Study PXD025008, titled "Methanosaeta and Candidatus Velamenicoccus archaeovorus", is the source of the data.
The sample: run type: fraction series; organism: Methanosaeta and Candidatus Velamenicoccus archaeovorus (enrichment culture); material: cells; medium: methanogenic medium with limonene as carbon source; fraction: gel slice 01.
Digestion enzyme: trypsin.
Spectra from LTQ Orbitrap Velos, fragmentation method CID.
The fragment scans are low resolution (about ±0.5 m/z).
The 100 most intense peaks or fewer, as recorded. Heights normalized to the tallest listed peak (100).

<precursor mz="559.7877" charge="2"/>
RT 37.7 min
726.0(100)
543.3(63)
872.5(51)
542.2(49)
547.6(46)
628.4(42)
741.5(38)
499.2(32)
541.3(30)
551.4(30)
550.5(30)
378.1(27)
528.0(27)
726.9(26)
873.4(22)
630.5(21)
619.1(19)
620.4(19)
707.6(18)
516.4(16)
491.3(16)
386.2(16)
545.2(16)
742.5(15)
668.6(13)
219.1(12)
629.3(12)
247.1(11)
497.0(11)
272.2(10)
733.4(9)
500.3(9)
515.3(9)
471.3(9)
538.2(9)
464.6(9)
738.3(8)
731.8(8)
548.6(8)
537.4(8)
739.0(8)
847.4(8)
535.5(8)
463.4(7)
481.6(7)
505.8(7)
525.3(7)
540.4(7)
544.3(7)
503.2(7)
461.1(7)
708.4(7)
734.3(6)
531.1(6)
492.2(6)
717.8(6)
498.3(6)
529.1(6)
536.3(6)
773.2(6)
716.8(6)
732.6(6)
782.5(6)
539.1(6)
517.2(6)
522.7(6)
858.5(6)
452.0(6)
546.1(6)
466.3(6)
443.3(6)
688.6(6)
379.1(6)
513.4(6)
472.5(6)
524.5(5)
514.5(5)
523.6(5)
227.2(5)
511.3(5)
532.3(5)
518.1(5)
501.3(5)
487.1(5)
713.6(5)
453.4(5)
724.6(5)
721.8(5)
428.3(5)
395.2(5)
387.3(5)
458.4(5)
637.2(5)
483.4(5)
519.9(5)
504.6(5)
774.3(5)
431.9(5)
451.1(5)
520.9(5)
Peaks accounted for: 272.2 is y2 +PR | 386.2 is y3 +N | 499.2 is y4 +I | 628.4 is y5 +E | 741.5 is y6 +I | 872.5 is y7 +M | 247.1 is b2 +M(ox)V | 378.1 is b3 +M | 491.3 is b4 +I | 620.4 is b5 +E | 733.4 is b6 +I | 847.4 is b7 +N | 219.1 is a2 | 379.1 is b3+i | 387.3 is y3+i | 492.2 is b4+i | 500.3 is y4+i | 629.3 is y5+i | 742.5 is y6+i | 873.4 is y7+i
Best match: M(ox)VMIEINPR, 99%
Modified residues: oxidation on M1
Elemental formula: C47H83N13O14S2
Backbone bonds with an ion: 6 of 8
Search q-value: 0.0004